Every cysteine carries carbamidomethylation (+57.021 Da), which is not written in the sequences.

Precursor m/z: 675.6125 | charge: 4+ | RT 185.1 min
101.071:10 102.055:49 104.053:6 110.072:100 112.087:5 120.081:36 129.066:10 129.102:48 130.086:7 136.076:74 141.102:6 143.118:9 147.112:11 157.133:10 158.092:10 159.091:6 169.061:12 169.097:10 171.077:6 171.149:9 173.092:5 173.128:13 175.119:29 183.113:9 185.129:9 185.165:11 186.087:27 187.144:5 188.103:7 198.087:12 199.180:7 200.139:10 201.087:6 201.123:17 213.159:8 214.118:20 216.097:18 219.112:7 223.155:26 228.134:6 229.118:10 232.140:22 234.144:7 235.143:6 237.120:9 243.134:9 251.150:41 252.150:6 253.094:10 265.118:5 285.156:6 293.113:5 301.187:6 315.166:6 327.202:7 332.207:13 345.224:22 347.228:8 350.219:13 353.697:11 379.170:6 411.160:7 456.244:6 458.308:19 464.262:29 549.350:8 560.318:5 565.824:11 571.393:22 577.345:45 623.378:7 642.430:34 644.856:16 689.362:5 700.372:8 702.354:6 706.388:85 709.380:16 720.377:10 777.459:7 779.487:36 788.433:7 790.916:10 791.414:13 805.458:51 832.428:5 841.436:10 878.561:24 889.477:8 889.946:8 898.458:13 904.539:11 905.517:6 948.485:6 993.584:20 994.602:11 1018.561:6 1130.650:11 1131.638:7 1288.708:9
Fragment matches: {"y1": 175.119, "y2": 232.140, "y3": 345.224, "y4": 458.308, "y5": 571.393, "y6": 642.430, "y7": 779.487, "y8": 878.561, "y9": 993.584, "y10": 1130.650, "y10++": 565.824, "y12": 1288.708, "y12++": 644.856, "y13++": 709.380, "y14++": 790.916, "y15++": 841.436, "y16++": 898.458, "b2": 251.150, "b3": 350.219, "b4": 464.262, "b5": 577.345, "b6": 706.388, "b6++": 353.697, "b7": 805.458, "b9": 1018.561, "y1-NH3": 158.092, "y13-H2O++": 700.372, "y15-H2O++": 832.428, "y16-NH3++": 889.946, "b3-H2O": 332.207, "b6-NH3": 689.362, "b7-NH3": 788.433, "a2": 223.155, "a5": 549.350, "a7": 777.459, "internal-AL-CO": 157.133, "internal-AL": 185.129, "internal-LV-CO": 185.165, "internal-NT-CO": 188.103, "internal-NT-H2O": 198.087, "internal-NL-CO": 200.139, "internal-EV-CO": 201.123, "internal-LV": 213.159, "internal-VN": 214.118, "internal-NT": 216.097, "internal-NL": 228.134, "internal-EV": 229.118, "internal-LE": 243.134, "internal-HD": 253.094, "internal-TY": 265.118, "internal-YE": 293.113, "internal-VNT": 315.166, "internal-LVN": 327.202, "internal-GTHD": 411.160, "internal-VNLE": 456.244, "immonium E": 102.055, "immonium H": 110.072, "immonium R-NH3": 112.087, "immonium Y": 136.076, "y14++ iso1": 791.414}
Plausible peptides:
1) HLVNLEVVNTYEGTHDVHALILGR 99%
Formula: C120H191N35O36; Error: +0.7 ppm; Explained intensity: 74%; Stretches of unproven order: H1-L2, G13-T14

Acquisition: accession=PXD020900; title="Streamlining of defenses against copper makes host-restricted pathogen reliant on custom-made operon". Sampled organism(s): Bordetella bronchiseptica. The sample: material: cells; medium: Stainer-Scholte medium. Digest: trypsin. Spectra from Q Exactive.